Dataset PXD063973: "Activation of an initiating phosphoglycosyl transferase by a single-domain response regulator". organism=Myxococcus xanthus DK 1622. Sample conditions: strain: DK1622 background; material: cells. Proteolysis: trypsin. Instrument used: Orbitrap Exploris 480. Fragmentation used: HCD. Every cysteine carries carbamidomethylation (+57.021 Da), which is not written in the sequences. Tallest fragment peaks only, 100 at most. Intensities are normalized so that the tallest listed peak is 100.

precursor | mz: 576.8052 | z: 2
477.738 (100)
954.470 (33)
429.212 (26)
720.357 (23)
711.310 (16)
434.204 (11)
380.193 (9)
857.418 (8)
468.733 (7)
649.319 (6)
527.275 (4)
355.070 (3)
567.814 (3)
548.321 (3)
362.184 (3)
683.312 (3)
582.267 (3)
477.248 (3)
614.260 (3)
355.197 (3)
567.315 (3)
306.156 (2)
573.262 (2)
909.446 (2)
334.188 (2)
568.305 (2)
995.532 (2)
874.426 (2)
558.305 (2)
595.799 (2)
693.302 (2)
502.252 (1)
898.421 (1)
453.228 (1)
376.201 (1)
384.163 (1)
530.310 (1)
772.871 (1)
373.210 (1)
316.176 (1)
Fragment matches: y_3 +EPK = 373.210, y_4 +E = 502.252, y_5 +F = 649.319, y_6 +A = 720.357, y_7 +H = 857.418, y_7^2+ = 429.212, y_8 +P = 954.470, y_8^2+ = 477.738, y_9^2+ +V = 527.275, b_8 = 909.446, y_3-H2O = 355.197, y_8-H2O^2+ = 468.733, int(PHA) = 306.156, int(VPH) = 334.188, int(PHAF) = 453.228, int(PHAFE) = 582.267, int(PHAFEE) = 711.310
Suggested sequence: VVPHAFEEPK
Certainty: 99%
Modified residues: none; Elemental formula: C54H81N13O15; Monoisotopic mass: 1151.5975 Da; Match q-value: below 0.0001; Order taken from the database: P9-K10